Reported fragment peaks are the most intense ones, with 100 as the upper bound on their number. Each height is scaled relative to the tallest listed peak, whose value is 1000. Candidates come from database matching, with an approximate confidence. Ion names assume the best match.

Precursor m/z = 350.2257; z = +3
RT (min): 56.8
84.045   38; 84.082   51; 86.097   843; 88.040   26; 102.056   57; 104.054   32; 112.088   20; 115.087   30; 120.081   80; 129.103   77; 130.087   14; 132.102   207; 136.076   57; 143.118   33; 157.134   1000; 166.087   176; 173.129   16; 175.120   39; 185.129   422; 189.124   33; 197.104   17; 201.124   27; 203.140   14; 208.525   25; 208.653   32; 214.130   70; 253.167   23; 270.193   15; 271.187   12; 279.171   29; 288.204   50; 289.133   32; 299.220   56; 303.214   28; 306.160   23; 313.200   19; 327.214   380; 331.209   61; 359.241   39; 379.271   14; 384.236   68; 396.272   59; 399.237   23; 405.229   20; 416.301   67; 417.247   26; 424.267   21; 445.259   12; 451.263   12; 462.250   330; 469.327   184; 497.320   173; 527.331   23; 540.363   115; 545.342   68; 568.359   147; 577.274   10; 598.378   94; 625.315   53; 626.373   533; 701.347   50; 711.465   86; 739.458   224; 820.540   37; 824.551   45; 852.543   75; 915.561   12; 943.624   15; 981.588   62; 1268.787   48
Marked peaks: immonium K-NH3 84.082, immonium L/I 86.097, immonium R-NH3 112.088, y1-H2O 129.103, y1-NH3 130.087, immonium Y 136.076, y3^2 208.653, b2-NH3 253.167, b2 270.193, y2 303.214, y3 416.301
Rank 1: LRSLYLRK (fair, 65%)
Measured neutral mass: 1047.655 Da

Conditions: The material is from Homo sapiens. Experimental condition: material: lung tumor tissue; clinical group: non-small cell lung carcinoma; extract: MHC class I immunoprecipitation (W6/32), eluted peptides. No enzymatic digestion preceded the measurement of these peptides. Instrument: orbitrap.